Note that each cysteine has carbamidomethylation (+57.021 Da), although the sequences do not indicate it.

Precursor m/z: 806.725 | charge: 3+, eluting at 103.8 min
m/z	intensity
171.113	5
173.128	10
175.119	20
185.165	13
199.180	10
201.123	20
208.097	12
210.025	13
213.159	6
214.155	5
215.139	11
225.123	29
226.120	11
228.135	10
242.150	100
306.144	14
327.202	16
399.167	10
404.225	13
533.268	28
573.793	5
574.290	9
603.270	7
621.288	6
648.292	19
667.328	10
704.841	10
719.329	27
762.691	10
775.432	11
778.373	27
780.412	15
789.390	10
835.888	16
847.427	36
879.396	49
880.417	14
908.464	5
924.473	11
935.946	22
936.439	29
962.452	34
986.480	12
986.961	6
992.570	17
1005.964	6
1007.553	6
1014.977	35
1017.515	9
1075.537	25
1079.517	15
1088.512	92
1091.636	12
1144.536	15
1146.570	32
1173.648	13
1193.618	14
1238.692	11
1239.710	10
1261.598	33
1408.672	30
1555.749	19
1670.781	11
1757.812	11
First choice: IQFGTLSDFFDALDKADETQR with an M+1 precursor, 0.90
Formula: C107H161N27O37; Intensity explained: 70%; Cleavages seen: 18 of 20; Source protein: Alpha-mannosidase 2 (MAN2A1, Q16706); Position in protein: 459-479; Taxon: Homo sapiens; Neutral mass: 2417.153 Da (M+1 peak)
Peaks accounted for: 173.128 is int(LS-28) | 175.119 is y1 | 201.123 is int(LS) | 214.155 is a2 | 215.139 is int(TL) | 225.123 is b2-17 | 242.150 is b2 | 306.144 is int(FGT) | 404.225 is y3 | 533.268 is y4 | 573.793 is y10^2 | 574.290 is y10^2 M+1 | 648.292 is y5 | 704.841 is y12^2 | 719.329 is y6 | 778.373 is y13^2 | 835.888 is y14^2 | 847.427 is y7 | 879.396 is y15^2 | 935.946 is y16^2 | 962.452 is y8 | 986.480 is y17^2 | 1005.964 is y18-18^2 | 1014.977 is y18^2 | 1075.537 is y9 | 1079.517 is y19-18^2 | 1088.512 is y19^2 | 1146.570 is y10 | 1261.598 is y11 | 1408.672 is y12 | 1555.749 is y13 | 1670.781 is y14 | 1757.812 is y15

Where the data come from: Biological source: Homo sapiens. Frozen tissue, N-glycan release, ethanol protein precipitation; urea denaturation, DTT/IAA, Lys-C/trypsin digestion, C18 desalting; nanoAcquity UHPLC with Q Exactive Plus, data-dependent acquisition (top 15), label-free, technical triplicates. Experimental condition: material: lung tissue; clinical group: adjacent non-malignant lung tissue; method: nanoLC-MS/MS, Q Exactive Plus, data-dependent, label-free. The protein sample was treated with trypsin for digestion. Ion dissociation was performed by HCD.